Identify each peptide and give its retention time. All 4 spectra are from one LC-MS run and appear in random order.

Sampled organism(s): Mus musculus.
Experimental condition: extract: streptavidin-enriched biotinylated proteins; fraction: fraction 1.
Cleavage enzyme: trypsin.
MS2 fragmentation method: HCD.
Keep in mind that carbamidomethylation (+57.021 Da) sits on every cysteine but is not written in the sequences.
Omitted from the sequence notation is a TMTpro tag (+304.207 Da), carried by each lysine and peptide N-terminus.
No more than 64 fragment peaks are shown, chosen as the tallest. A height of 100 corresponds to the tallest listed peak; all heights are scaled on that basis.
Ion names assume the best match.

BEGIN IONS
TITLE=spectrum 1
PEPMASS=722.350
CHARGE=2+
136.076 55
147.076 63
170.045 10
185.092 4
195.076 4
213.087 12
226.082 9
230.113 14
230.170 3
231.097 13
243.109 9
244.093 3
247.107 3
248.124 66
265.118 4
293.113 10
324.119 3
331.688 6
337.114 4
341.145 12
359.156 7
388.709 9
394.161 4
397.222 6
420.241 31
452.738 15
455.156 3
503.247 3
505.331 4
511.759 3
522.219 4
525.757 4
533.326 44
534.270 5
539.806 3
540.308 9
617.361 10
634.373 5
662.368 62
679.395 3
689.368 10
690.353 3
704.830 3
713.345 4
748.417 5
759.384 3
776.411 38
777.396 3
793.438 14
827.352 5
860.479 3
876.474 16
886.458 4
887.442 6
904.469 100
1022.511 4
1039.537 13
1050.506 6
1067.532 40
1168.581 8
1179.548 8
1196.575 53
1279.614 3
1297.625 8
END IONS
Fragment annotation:
147.076 y1 +Q
248.124 y2 +T
420.241 b1 +D
533.326 b2 +I
662.368 b3 +E
776.411 b4 +N
904.469 b5 +Q
1067.532 b6 +Y
1196.575 b7 +E
1297.625 b8 +T
230.113 y2-H2O
231.097 y2-NH3
359.156 y3-H2O
522.219 y4-H2O
759.384 b4-NH3
886.458 b5-H2O
887.442 b5-NH3
1050.506 b6-NH3
1179.548 b7-NH3
1279.614 b8-H2O
505.331 a2
634.373 a3
748.417 a4
876.474 a5
1039.537 a6
1168.581 a7
713.345 p-H2O(2+)
226.082 internal-EN-H2O
243.109 internal-NQ
244.093 internal-EN
265.118 internal-YE-CO
293.113 internal-YE
394.161 internal-YET
136.076 immonium Y
Match: DIENQYETQ
Est. probability: 99%
RT: 29.5 min

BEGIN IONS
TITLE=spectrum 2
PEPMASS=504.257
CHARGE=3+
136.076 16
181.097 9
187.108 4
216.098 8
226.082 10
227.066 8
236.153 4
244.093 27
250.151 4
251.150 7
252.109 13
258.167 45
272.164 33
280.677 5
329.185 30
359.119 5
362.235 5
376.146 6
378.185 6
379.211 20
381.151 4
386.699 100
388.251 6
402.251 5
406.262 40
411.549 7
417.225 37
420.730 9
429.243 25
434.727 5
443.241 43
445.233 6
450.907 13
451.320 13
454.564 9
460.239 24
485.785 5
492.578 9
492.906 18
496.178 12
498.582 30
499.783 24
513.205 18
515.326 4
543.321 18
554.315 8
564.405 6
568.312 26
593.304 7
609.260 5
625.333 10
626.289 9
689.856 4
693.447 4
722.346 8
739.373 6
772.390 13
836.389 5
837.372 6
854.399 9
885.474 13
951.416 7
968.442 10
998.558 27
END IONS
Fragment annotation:
376.146 y3 +NEN
513.205 y4 +H
626.289 y5 +I
739.373 y6 +I
854.399 y7 +D
968.442 y8 +N
406.262 b1 +T
543.321 b2 +H
272.164 b2(2+)
329.185 b3(2+) +N
772.390 b4 +D
386.699 b4(2+)
885.474 b5 +I
443.241 b5(2+)
998.558 b6 +I
499.783 b6(2+)
568.312 b7(2+) +H
625.333 b8(2+) +N
689.856 b9(2+) +E
244.093 y2-H2O
359.119 y3-NH3
496.178 y4-NH3
609.260 y5-NH3
722.346 y6-NH3
836.389 y7-H2O
837.372 y7-NH3
951.416 y8-NH3
378.185 b4-NH3(2+)
434.727 b5-NH3(2+)
515.326 a2
498.582 p-NH3(3+)
251.150 internal-IH
252.109 internal-HN
381.151 internal-HNE
Match: THNDIIHNEN
Est. probability: 99%
RT: 16.6 min

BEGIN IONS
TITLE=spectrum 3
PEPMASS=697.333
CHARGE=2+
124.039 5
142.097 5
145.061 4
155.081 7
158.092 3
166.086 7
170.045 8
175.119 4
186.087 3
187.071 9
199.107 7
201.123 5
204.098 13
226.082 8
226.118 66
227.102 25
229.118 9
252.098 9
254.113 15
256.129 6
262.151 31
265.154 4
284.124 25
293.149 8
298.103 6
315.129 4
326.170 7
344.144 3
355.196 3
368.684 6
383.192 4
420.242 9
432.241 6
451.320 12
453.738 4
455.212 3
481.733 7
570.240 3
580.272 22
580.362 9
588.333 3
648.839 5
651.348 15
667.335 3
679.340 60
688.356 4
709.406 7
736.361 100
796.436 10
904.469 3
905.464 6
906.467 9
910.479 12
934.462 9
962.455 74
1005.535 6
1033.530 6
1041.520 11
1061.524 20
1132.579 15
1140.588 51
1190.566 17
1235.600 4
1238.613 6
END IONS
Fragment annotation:
204.098 y2 +NA
420.242 b1 +D
580.272 b2 +C
679.340 b3 +V
736.361 b4 +G
962.455 b6 +PE
1061.524 b7 +V
1190.566 b8 +E
186.087 y2-H2O
187.071 y2-NH3
315.129 y3-H2O
651.348 a3
934.462 a6
1033.530 a7
155.081 internal-GP
199.107 internal-PE-CO
201.123 internal-EV-CO
227.102 internal-PE
229.118 internal-EV
284.124 internal-GPE
326.170 internal-PEV
383.192 internal-VGPE
455.212 internal-PEVE
Match: DCVGPEVENA
Est. probability: 99%
RT: 33.9 min

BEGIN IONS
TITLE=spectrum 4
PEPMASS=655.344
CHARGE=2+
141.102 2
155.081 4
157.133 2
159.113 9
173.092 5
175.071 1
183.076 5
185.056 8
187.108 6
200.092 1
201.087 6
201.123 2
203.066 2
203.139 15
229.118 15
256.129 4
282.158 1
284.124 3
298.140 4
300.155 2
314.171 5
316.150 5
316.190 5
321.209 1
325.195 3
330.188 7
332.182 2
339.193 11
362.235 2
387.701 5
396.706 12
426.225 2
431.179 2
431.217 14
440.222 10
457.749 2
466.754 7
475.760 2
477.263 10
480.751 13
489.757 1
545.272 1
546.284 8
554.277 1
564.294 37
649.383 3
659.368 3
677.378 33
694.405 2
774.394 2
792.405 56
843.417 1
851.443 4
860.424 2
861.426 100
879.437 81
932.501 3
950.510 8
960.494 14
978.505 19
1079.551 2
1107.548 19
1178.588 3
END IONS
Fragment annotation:
203.139 y2 +AL
332.182 y3 +E
362.235 b1 +G
477.263 b2 +D
564.294 b3 +S
677.378 b4 +L
792.405 b5 +D
879.437 b6 +S
978.505 b7 +V
1107.548 b8 +E
1178.588 b9 +A
314.171 y3-H2O
546.284 b3-H2O
659.368 b4-H2O
774.394 b5-H2O
861.426 b6-H2O
960.494 b7-H2O
649.383 a4
851.443 a6
950.510 a7
1079.551 a8
159.113 internal-SV-CO
173.092 internal-EA-CO
175.071 internal-DS-CO
183.076 internal-EA-H2O
185.056 internal-DS-H2O
187.108 internal-SV
201.087 internal-EA
201.123 internal-SL
203.066 internal-DS
229.118 internal-LD
298.140 internal-DSL-H2O
300.155 internal-VEA
316.150 internal-DSL
431.179 internal-DSLD
Match: GDSLDSVEAL
Est. probability: 99%
RT: 64.2 min